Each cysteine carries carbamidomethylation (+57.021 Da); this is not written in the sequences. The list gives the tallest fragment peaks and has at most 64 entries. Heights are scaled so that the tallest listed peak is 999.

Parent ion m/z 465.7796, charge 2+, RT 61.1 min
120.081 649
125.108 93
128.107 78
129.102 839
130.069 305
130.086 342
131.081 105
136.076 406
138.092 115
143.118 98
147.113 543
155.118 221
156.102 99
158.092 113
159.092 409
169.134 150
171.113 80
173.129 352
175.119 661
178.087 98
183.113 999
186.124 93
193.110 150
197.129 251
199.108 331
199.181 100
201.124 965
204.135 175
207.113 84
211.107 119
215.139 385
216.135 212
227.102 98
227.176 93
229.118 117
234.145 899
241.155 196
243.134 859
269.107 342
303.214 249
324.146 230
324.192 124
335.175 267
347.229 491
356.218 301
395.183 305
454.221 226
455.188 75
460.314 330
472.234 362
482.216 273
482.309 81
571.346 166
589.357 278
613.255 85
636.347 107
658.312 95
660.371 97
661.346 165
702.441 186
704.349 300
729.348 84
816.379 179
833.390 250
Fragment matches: 147.113: y1 +K, 234.145: y2 +S, 347.229: y3 +L, 460.314: y4 +I, 589.357: y5 +E, 702.441: y6 +L, 229.118: b2 +EV, 129.102: y1-H2O, 130.086: y1-NH3, 216.135: y2-H2O, 571.346: y5-H2O, 211.107: b2-H2O, 324.192: b3-H2O, 201.124: a2, 356.218: int. LEI
Assignment: EVLEILSK - 99%
PTMs: none
Calculated monoisotopic mass: 929.5433 Da
Explained intensity: 34%
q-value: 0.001
Protein: Elongation factor G 1 (fusA1, Q73R08)
Location: 420-427
Protein's organism: Treponema denticola

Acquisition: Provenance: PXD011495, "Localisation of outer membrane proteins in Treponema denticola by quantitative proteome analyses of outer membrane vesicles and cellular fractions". Source species: Treponema denticola ATCC 35405. The sample: strain: ATCC 35405. Protein cleavage by trypsin. MS/MS on Q Exactive, fragmentation by HCD.